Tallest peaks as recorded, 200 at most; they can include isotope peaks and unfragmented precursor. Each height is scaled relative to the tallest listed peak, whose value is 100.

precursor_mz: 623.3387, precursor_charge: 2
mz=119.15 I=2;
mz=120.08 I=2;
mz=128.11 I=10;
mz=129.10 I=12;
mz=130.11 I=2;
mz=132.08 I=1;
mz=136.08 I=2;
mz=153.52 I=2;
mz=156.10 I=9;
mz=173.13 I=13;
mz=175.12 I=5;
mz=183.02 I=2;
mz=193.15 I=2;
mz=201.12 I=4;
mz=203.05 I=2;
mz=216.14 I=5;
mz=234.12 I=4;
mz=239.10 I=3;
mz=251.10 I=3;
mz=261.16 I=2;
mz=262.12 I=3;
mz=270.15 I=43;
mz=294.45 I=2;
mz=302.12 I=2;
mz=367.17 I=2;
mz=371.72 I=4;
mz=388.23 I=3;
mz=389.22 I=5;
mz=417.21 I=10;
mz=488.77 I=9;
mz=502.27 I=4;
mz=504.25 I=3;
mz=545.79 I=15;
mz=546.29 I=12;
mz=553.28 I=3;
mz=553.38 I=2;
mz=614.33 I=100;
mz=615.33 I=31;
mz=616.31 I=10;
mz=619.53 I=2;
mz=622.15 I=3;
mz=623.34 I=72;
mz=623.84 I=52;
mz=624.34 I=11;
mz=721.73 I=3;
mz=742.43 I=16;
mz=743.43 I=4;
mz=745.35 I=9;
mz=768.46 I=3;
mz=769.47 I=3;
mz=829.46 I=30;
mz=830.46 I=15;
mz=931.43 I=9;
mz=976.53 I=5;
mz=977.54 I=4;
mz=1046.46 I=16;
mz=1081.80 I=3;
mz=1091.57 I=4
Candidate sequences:
  [Acetyl]-INFSKPEAAAR, probability 99%
Mass error: +9.2 ppm
Intensity explained: 78%
Marked peaks: {"175.12": "y1", "388.23": "y4", "614.33": "y6", "742.43": "y7", "371.72": "y7^2+", "829.46": "y8", "976.53": "y9", "488.77": "y9^2+", "545.79": "y10^2+", "156.10": "b1", "270.15": "b2", "417.21": "b3", "504.25": "b4", "128.11": "a1", "389.22": "a3", "623.34": "precursor^2+", "216.14": "internal-SK", "234.12": "internal-NF-CO", "262.12": "internal-NF", "120.08": "F immonium", "546.29": "y10^2+ M+1", "615.33": "y6 M+1", "623.84": "precursor^2+ M+1", "624.34": "precursor^2+ M+2", "743.43": "y7 M+1", "830.46": "y8 M+1"}

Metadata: The analysed material came from Homo sapiens. Protease for the digest: trypsin. The fragments were produced by HCD.